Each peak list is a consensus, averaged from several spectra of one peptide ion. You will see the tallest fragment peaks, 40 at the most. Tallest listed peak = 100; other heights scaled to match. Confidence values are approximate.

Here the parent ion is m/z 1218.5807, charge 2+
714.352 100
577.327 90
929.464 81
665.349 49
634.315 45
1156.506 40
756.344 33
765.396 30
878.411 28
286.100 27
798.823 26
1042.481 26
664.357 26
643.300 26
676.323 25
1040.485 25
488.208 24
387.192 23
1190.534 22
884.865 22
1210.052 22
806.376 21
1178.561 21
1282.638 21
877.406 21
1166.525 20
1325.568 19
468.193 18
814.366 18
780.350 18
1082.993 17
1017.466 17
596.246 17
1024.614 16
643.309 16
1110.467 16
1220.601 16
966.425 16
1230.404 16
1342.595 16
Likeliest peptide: AAMLGAQAYYDGPAQYTSPVSFK
Probability: 0.90
Chemical formula: C111H162N26O34S; Theoretical neutral mass: 2435.1467 Da; Matched intensity: 33%; Order not fixed by the main ion series: A1-L4, G5-Q7, D11-Y16, P19-K23
Peak annotations:
714.352  b(8)
577.327  y(5)
765.396  y(7)
664.357  y(6)
1040.485  b(10)
387.192  b(4)
1210.052  prec-NH3++
877.406  b(9)
780.350  y(14)++
643.309  b(7)

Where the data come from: The sample analysed here came from Zea mays. Precursors were fragmented using CID.